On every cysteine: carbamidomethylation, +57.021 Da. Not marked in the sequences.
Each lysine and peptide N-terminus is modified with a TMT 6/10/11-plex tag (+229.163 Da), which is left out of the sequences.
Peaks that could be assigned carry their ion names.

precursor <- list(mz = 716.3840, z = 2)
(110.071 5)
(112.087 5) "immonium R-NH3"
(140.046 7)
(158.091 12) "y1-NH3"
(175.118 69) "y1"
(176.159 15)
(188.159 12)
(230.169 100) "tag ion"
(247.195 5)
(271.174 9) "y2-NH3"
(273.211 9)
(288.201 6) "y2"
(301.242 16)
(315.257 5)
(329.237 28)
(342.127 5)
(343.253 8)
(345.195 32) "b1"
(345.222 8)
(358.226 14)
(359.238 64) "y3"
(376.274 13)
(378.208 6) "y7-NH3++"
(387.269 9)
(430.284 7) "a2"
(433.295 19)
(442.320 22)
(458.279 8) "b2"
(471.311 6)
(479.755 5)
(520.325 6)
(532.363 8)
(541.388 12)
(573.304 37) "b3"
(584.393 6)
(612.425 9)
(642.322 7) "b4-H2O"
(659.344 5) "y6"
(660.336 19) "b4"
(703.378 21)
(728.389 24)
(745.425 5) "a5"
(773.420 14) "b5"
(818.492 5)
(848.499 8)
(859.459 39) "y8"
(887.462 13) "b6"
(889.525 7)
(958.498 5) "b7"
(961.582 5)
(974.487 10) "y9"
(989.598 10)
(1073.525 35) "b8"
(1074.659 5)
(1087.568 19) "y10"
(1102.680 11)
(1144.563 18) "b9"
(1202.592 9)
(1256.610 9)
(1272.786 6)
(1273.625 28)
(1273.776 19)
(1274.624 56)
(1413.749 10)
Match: DIDSLNADAIR
Estimated confidence: 0.99
Mods: only the fixed ones
Intensity explained: 53%
Precursor neutral mass: 1430.753 Da

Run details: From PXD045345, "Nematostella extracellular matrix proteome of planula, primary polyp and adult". Species: Nematostella vectensis. Experimental condition: material: decellularized mesoglea (extracellular matrix). The digest was prepared with trypsin. Instrument: Q Exactive.